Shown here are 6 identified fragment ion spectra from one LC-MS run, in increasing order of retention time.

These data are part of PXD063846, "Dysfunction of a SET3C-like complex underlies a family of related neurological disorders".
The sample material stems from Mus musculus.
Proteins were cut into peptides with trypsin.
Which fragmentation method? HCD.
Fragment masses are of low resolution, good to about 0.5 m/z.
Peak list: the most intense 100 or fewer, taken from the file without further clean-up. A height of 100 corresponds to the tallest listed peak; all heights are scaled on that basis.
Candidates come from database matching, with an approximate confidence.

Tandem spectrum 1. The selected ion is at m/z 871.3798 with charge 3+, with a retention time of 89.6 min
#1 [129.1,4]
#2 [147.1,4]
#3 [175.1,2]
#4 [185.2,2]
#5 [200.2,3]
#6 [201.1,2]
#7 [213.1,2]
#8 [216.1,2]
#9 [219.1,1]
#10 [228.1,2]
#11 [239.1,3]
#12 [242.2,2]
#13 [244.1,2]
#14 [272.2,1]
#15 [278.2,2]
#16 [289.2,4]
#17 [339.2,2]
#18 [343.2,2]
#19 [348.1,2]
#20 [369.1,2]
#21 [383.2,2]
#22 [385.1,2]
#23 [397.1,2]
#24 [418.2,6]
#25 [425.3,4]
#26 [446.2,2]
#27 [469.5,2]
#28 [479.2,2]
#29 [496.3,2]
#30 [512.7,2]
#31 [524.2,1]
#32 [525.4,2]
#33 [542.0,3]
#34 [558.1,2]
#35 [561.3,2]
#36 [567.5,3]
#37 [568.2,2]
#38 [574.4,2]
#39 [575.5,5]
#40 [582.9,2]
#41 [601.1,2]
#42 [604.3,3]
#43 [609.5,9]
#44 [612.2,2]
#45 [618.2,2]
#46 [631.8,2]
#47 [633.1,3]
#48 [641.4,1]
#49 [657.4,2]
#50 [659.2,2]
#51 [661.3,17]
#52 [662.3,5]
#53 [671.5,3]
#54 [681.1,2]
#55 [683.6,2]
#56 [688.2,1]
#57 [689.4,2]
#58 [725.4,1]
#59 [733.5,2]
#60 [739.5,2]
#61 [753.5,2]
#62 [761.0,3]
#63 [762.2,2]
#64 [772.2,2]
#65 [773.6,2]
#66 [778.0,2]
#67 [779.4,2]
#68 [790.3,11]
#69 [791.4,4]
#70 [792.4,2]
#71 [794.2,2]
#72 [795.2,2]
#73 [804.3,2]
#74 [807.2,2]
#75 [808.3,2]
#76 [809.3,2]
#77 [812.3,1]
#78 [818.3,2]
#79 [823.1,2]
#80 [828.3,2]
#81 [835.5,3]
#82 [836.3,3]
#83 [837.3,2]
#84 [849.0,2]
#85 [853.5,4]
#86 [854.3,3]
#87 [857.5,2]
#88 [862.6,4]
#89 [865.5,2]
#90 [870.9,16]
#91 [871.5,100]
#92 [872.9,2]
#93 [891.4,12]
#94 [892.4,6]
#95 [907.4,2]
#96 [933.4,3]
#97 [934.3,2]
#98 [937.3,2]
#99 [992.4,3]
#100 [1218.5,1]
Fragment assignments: y1 (175.1), b4-H3PO4++ (213.1), b2 (242.2), y2-NH3 (272.2), y2 (289.2), b3-NH3 (339.2), y3 (418.2), b4-H3PO4 (425.3), b9-H3PO4++ (469.5), b11-H3PO4++ (582.9), y4 (604.3), y10-H2O++ or b6-H3PO4 (609.5), b11++ (631.8), y5 (661.3), y5 iso1 (662.3), b12++ (689.4), y6 (790.3), y6 iso1 (791.4), a7 (808.3), b7-H2O (818.3), y14++ (853.5), y7 (891.4), y7 iso1 (892.4), b8 (907.4), y8 (992.4), y10-NH3 (1218.5)
Top candidate: IKNS[+79.9663]PSEAQNLDENTTEGWENR 95%
Mods: phosphorylation on S4 | Explained intensity: 29% | Organism: Mus musculus

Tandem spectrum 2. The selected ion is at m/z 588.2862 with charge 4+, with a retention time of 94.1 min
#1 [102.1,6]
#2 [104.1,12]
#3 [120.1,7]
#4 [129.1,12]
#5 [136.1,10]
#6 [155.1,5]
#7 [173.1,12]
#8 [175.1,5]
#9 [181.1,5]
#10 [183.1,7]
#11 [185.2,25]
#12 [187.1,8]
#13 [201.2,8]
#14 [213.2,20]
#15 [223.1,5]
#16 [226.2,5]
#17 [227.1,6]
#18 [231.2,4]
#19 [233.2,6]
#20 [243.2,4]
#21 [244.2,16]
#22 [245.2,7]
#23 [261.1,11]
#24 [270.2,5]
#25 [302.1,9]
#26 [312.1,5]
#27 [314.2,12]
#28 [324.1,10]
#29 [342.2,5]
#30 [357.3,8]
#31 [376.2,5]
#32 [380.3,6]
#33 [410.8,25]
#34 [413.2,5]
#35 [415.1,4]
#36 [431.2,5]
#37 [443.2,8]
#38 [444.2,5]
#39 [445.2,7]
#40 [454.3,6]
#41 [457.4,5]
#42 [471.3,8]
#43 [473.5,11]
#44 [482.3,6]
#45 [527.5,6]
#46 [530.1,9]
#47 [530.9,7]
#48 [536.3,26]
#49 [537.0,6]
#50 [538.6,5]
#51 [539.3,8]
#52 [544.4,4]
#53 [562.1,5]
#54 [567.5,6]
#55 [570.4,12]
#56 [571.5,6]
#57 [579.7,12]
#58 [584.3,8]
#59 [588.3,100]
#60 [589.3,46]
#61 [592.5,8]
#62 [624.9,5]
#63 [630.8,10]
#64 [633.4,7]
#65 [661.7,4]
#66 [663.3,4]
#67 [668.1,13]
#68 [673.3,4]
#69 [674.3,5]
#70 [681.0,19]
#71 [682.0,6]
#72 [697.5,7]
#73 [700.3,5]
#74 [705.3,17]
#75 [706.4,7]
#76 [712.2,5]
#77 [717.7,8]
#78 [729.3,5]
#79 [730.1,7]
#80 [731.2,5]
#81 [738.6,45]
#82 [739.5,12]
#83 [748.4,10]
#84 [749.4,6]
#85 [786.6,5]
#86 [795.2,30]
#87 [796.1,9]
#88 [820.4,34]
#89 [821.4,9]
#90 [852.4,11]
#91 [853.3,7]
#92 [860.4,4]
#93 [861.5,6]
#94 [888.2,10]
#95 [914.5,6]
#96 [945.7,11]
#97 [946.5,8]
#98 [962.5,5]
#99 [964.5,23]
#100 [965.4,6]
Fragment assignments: a1 (102.1), M immonium (104.1), a2 (173.1), b2-H2O (183.1), b2 (201.2), y2 (244.2), y4 (443.2), y5 (633.4), y12++ (681.0), y13++ (738.6), y6 (748.4), y6 iso1 (749.4), y14++ (795.2), y7 (861.5), y16++ (888.2), y17++ or b17-H2O++ (945.7), y8 (962.5)
Top candidate: EAMEDGEIDGNKVTLDW[+3.9949]AKPK 90%
Mods: oxidation to kynurenine on W17 | Explained intensity: 21% | Organism: Mus musculus

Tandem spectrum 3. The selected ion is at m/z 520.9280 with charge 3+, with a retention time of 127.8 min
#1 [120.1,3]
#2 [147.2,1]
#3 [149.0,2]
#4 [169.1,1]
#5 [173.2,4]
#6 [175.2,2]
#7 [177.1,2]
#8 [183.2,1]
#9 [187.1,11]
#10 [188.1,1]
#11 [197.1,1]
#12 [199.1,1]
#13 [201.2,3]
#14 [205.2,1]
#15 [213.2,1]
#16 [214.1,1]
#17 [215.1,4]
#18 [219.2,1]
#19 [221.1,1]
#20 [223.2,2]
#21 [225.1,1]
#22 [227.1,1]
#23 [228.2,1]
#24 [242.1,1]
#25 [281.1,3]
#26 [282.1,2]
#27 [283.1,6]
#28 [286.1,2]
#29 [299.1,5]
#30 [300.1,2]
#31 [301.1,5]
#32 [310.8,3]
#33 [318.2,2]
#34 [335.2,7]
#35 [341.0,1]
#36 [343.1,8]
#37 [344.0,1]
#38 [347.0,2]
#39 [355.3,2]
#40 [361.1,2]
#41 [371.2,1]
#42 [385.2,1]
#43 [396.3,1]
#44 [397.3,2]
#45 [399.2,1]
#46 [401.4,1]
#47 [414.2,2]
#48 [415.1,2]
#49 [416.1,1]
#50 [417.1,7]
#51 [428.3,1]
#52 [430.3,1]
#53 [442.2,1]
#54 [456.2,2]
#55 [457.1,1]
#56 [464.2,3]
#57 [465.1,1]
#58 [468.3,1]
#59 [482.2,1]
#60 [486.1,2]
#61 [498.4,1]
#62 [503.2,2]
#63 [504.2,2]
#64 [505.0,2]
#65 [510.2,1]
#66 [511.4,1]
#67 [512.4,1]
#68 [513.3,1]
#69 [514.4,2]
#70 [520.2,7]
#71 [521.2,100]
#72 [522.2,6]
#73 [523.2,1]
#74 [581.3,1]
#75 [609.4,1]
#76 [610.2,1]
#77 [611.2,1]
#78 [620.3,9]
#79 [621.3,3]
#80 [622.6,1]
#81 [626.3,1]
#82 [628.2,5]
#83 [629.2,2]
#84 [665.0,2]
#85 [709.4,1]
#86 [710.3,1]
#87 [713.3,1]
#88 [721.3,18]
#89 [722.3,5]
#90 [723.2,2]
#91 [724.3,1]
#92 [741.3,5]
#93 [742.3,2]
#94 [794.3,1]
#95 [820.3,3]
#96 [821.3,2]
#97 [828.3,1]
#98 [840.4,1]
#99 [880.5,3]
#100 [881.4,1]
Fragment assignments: y1 (175.2), a2 (187.1), b2-H2O (197.1), b2 (215.1), y5++ (310.8), y2 (335.2), b3 (343.1), b4 (456.2), b4 iso1 (457.1), y3 (464.2), y3 iso1 (465.1), y4-H2O (503.2), y5 (620.3), y5 iso1 (621.3), b6 (628.2), b6 iso1 (629.2), y6 (721.3), y6 iso1 (722.3), b7 (741.3), b7 iso1 (742.3), y7 (820.3), y7 iso1 (821.3), b8 (840.4)
Top candidate: DVQIGDIVTVGEC[+57.0215]R 99%
Mods: carbamidomethylation on C13 | Explained intensity: 29%

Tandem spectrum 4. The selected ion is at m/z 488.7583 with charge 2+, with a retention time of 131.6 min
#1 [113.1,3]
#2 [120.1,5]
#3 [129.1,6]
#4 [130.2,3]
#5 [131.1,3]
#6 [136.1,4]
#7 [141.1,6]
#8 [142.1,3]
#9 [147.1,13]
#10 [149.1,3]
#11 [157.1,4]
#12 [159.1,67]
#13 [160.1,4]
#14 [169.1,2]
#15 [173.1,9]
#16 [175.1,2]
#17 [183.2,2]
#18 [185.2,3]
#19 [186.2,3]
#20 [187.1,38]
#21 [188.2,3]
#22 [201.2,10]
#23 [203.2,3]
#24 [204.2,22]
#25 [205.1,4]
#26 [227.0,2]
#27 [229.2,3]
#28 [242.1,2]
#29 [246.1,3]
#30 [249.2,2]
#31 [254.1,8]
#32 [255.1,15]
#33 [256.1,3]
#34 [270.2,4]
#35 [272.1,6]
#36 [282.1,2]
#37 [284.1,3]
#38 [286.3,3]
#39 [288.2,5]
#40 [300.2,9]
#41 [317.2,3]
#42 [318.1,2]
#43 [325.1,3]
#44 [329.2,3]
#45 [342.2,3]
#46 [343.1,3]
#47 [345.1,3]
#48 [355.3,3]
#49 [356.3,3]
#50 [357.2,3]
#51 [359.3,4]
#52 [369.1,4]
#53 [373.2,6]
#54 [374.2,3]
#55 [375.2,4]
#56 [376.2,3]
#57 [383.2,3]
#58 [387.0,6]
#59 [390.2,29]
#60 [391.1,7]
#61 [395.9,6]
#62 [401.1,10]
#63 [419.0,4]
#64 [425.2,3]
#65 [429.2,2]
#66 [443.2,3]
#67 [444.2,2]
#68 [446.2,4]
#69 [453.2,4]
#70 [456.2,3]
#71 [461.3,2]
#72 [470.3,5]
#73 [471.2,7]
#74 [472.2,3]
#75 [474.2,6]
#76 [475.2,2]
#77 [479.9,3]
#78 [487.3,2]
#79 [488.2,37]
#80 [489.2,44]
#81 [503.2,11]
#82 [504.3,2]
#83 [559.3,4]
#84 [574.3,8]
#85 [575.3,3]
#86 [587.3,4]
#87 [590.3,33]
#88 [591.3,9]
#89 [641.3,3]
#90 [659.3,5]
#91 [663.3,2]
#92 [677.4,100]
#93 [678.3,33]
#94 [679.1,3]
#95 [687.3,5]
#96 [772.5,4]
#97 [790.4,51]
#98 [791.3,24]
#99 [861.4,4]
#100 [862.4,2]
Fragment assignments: y1-H2O (129.1), y1 (147.1), b2-H2O (169.1), b2 (187.1), y2 (204.2), a3 (272.1), b3-H2O (282.1), b3 (300.2), b4-H2O (369.1), y3 (390.2), y3 iso1 (391.1), b5-H2O (456.2), b5 (474.2), y4 (503.2), y4 iso1 (504.3), b6 (587.3), y5 (590.3), y5 iso1 (591.3), y6-H2O (659.3), y6 (677.4), y6 iso1 (678.3), y7-H2O (772.5), y7 (790.4), y7 iso1 (791.3)
Top candidate: N[+0.9840]ALSSLWGK 98%
Mods: deamidation on N1 | Explained intensity: 49% | Organism: Mus musculus

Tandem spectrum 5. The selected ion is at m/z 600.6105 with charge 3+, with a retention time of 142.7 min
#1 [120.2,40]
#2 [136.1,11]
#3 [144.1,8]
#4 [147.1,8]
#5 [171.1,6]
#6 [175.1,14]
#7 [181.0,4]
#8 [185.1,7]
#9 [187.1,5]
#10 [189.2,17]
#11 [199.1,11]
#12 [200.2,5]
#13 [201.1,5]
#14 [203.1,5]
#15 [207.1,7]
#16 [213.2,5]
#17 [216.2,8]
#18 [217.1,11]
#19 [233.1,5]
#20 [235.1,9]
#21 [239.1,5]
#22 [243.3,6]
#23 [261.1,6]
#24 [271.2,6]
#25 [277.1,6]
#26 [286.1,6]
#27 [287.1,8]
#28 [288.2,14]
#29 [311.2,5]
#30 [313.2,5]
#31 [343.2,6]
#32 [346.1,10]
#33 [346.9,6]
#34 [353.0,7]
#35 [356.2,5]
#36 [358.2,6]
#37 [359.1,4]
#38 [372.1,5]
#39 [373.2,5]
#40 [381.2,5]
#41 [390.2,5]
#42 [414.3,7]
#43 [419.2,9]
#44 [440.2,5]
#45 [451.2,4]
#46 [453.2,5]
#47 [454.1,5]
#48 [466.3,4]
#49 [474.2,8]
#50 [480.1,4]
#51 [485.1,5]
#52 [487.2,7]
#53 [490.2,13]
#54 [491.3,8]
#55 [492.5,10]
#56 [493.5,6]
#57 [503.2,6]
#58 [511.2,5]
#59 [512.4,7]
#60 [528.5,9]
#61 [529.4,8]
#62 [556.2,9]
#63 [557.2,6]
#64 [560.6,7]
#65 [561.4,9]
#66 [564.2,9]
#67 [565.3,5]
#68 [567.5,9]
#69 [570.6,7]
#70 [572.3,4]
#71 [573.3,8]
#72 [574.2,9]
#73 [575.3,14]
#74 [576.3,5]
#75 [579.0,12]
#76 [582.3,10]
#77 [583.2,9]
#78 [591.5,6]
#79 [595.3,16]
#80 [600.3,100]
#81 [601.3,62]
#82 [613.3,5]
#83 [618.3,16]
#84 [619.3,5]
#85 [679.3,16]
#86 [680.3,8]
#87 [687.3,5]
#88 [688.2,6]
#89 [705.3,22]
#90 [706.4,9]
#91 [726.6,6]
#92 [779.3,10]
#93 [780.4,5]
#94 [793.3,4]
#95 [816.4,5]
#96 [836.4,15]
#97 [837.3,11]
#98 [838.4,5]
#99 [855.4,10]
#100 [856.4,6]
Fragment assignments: y1 (175.1), a2 (189.2), b2-H2O (199.1), b2 (217.1), y2-NH3 (271.2), b3-H2O (286.1), y2 (288.2), b4-H2O (343.2), y3 (419.2), y4 (490.2), b6 (503.2), b7-H2O (556.2), b7 (574.2), y10++ (613.3), y5 (618.3), y5 iso1 (619.3), b8 (687.3), y6 (705.3), y6 iso1 (706.4), b9 (816.4), y7 (836.4)
Top candidate: DTSGAAALEM[+15.9949]MSQAMIR as its M+1 isotope 90%; else DTSGAAALEMM[+15.9949]SQAMIR as its M+1 isotope 5%
Mods: oxidation on M10 | Explained intensity: 23% | Organism: Mus musculus

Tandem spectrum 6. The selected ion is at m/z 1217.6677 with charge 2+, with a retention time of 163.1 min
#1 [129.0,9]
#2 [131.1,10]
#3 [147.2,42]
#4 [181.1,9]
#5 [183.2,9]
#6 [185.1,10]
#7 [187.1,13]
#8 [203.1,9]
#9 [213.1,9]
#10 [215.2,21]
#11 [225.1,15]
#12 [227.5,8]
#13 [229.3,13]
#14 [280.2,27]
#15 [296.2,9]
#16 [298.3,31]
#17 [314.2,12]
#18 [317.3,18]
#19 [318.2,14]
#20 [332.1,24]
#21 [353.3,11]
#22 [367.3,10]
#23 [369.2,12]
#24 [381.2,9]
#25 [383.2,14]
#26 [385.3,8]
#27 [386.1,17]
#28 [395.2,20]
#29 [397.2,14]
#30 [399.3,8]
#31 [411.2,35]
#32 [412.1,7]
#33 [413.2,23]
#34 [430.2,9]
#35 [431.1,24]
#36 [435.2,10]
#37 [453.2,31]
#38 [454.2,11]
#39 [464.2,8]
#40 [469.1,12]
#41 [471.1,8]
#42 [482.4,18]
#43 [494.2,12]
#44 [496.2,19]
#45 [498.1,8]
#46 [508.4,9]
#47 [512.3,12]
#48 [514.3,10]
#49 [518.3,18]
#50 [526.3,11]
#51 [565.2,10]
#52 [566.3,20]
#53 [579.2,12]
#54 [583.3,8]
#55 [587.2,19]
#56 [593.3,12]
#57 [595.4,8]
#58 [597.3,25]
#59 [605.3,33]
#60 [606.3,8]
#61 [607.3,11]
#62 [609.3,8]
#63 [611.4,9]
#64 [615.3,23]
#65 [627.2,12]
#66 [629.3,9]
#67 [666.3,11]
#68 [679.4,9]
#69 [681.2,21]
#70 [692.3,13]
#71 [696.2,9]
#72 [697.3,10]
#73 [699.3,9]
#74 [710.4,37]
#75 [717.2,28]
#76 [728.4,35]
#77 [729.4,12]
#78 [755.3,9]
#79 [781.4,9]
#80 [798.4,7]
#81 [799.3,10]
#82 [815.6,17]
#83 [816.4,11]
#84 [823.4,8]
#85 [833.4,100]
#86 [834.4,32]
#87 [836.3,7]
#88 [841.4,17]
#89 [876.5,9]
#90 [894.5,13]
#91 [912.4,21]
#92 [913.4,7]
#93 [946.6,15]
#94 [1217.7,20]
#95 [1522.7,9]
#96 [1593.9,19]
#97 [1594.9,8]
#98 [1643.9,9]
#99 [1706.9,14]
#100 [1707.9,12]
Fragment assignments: a2 (187.1), b2 (215.2), y2 (229.3), b4-H2O (413.2), b4 (431.1), y4-H2O (435.2), y4 (453.2), y4 iso1 (454.2), y5 (566.3), b6-H2O (611.4), b6 (629.3), y6 (679.4), b7-H2O (710.4), b7 (728.4), b7 iso1 (729.4), b8-H2O (823.4), y8 (833.4), y8 iso1 (834.4), b8 (841.4), b9-H2O (894.5), b9 (912.4), b9 iso1 (913.4), y9 (946.6), y14 (1522.7), y15 (1593.9), y15 iso1 (1594.9), y16 (1706.9), y16 iso1 (1707.9)
Top candidate: ITTDPTVLATTLNM[+15.9949]LPGLIHSPL 99%
Mods: oxidation on M14 | Explained intensity: 36% | Organism: Mus musculus